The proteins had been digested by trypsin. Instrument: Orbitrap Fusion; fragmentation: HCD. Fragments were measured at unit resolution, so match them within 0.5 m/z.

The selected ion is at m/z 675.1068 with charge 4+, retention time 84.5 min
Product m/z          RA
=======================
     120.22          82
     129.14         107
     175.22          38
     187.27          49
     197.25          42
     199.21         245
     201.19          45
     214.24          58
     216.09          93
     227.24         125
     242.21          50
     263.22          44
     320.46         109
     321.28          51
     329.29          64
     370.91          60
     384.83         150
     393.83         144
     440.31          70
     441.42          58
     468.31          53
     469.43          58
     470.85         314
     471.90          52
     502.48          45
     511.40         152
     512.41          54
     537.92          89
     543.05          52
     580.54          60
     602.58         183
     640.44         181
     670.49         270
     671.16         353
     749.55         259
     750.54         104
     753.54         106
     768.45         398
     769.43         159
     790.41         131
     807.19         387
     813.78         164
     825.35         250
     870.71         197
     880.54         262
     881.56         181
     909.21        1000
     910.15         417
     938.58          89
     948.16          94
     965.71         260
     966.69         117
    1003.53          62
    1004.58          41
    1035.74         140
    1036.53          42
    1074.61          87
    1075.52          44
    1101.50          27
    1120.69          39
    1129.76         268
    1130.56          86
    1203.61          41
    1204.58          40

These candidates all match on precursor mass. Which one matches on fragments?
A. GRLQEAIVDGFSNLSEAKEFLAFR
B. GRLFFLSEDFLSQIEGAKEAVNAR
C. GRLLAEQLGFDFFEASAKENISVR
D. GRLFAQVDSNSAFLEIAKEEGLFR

C - GRLLAEQLGFDFFEASAKENISVR.

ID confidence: 0.99
Assigned peaks:
immonium F: 120.22
y(1): 175.22
b(2)-17: 197.25
b(2): 214.24
b(7)(2+): 384.83
b(4): 440.31
y(9)(2+): 502.48
b(5): 511.40
b(5)+i: 512.41
y(10)(2+): 537.92
y(11)(2+): 602.58
b(6): 640.44
y(13)(2+): 749.55
y(20)(3+): 753.54
b(7): 768.45
b(7)+i: 769.43
y(14)(2+): 807.19
y(15)(2+): 880.54
y(16)(2+): 909.21
b(9): 938.58
y(17)(2+): 965.71
y(9): 1003.53
y(9)+i: 1004.58
y(10): 1074.61
y(10)+i: 1075.52
y(20)-18(2+): 1120.69
y(20)(2+): 1129.76